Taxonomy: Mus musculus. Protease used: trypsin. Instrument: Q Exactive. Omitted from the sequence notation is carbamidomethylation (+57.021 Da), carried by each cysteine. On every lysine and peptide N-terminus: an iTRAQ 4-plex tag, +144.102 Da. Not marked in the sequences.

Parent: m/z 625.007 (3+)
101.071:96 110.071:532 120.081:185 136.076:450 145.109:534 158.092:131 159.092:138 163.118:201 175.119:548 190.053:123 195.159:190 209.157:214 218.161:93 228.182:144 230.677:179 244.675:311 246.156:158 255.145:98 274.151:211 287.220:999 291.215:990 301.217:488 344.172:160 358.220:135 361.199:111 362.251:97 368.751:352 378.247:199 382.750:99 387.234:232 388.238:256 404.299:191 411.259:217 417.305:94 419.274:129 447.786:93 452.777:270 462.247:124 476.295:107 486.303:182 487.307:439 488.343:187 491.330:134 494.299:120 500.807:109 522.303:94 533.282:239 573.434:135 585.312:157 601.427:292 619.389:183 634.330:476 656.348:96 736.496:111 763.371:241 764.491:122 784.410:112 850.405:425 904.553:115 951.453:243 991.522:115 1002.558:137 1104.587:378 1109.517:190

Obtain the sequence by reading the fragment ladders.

The uncharged mass of the precursor at m/z 625.007 (3+) is 1871.999 Da.

y series, reading in from the C-terminus, initial value water plus a proton (19.018):
y1 175.119: +156.101 = R
y2 361.199: +186.080 = W
y3 462.247: +101.048 = T
y4 533.282: +71.035 = A
y5 634.330: +101.048 = T
y6 763.371: +129.041 = E
y7 850.405: +87.034 = S
y8 951.453: +101.048 = T
y10 1109.517: +158.064 = perhaps A + S, or G + T (order unknown)
Delta (MH+ - last y): 763.49 = an unread stretch

b ions: N-terminus first, starting mass one proton (1.007):
b1 417.305: +416.298 = K(+144.10) with the terminal +144.10
b2 488.343: +71.038 = A
b3 601.427: +113.084 = L/I
b4 764.491: +163.064 = Y

These steps get as far as KALY[gap 158.064]TSETATWR, leaving the gaps open. Any L could be I.

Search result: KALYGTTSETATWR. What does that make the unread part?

GT accounts for the 158.064 gap (calc. 158.069).
Calculated mass 1871.998 Da; observed 1871.999 Da.

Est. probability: 99%
Peak annotations: y1 = 175.119, intact tag = 145.109, b3(2+) = 301.217, y5 = 634.330, Imm-Y = 136.076, y7 = 850.405, b2(2+) = 244.675, b3 = 601.427, b6-18(2+) = 452.777, y8 = 951.453, y6 = 763.371, y4 = 533.282, b5(2+) = 411.259, b1(2+) = 209.157, y10 = 1109.517, b2 = 488.343, y2-17 = 344.172, Imm-W = 159.092, a3 = 573.434, y1-17 = 158.092, y3 = 462.247, b4 = 764.491, b6-18 = 904.553, a4 = 736.496, y2 = 361.199, b4(2+) = 382.750, b1 = 417.305